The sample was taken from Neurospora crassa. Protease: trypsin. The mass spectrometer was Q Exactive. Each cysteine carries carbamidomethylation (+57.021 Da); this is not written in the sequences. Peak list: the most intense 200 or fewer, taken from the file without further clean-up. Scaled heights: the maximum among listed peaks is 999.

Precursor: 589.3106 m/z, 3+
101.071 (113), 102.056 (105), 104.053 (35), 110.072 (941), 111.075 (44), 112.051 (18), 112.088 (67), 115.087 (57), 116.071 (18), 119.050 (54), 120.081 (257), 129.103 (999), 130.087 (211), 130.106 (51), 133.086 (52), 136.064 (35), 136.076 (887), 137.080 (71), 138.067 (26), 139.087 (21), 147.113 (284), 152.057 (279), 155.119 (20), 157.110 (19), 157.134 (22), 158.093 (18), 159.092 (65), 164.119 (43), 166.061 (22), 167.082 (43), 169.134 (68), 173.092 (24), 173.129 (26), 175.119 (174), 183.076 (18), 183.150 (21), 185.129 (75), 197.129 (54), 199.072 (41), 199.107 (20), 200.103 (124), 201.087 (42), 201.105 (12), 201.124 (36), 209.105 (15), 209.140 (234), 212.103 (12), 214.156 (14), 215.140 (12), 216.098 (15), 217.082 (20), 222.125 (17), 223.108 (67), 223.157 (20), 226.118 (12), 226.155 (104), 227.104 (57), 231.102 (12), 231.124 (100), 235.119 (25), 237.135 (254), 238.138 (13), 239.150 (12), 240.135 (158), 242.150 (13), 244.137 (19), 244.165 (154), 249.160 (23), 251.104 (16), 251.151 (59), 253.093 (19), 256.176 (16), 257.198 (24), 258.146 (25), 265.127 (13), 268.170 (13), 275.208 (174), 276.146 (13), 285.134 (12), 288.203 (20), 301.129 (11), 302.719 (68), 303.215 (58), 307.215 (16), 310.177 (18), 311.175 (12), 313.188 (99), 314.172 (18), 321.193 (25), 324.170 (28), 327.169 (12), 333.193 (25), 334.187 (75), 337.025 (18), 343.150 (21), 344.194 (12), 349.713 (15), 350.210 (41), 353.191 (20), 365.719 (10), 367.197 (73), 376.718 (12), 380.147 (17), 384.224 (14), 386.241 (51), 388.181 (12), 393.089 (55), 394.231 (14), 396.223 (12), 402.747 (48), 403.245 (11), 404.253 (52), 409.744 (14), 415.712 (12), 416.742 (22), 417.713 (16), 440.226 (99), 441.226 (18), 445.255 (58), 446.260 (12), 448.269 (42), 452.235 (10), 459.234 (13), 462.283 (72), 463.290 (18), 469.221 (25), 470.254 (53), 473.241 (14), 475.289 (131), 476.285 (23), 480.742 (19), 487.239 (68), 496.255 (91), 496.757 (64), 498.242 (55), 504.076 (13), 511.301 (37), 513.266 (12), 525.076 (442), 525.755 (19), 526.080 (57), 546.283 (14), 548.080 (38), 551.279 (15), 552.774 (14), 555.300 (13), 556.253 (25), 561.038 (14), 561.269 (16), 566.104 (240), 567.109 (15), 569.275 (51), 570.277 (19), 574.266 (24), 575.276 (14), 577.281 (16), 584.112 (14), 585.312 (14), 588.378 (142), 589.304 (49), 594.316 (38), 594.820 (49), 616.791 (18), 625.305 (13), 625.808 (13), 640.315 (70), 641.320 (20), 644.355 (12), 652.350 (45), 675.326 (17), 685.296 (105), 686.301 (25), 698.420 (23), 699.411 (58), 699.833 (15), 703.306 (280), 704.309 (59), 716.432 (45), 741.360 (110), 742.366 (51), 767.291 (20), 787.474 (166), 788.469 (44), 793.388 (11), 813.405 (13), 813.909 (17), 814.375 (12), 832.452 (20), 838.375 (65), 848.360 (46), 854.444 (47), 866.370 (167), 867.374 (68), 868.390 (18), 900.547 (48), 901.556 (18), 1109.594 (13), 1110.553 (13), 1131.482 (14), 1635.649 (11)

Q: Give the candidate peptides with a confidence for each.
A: HVSYSEYLAQLAEKK [0.99]

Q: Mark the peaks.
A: 101.071 = Q immonium | 102.056 = E immonium | 110.072 = H immonium | 111.075 = H immonium M+1 | 129.103 = y1-H2O | 130.087 = y1-NH3 | 130.106 = y1-H2O M+1 | 136.076 = Y immonium | 137.080 = Y immonium M+1 | 147.113 = y1 | 157.134 = int(LA-CO) | 173.092 = int(AE-CO) | 183.076 = int(AE-H2O) | 185.129 = int(LA) | 199.072 = int(SE-H2O) | 200.103 = int(AQ) | 201.087 = int(AE) | 201.105 = int(AQ) M+1 | 209.140 = a2 | 214.156 = int(QL-CO) | 217.082 = int(SE) | 223.108 = int(SY-CO) | 237.135 = b2 | 238.138 = b2 M+1 | 240.135 = int(EK-H2O) | 242.150 = int(QL) | 251.104 = int(SY) | 257.198 = y2-H2O | 258.146 = int(EK) | 275.208 = y2 | 313.188 = int(LAQ) | 314.172 = int(LAE) | 324.170 = b3 | 343.150 = b6-H2O 2+ | 349.713 = y6-H2O 2+ | 350.210 = y6-NH3 2+ | 380.147 = int(YSE) | 384.224 = int(AQLA) | 386.241 = y3-H2O | 404.253 = y3 | 469.221 = b4-H2O | 475.289 = y4 | 525.755 = b9 2+ | 556.253 = b5-H2O | 574.266 = b5 | 685.296 = b6-H2O | 686.301 = b6-H2O M+1 | 698.420 = y6-H2O | 699.411 = y6-NH3 | 703.306 = b6 | 704.309 = b6 M+1 | 716.432 = y6 | 787.474 = y7 | 838.375 = a7 | 848.360 = b7-H2O | 866.370 = b7 | 867.374 = b7 M+1 | 900.547 = y8 | 901.556 = y8 M+1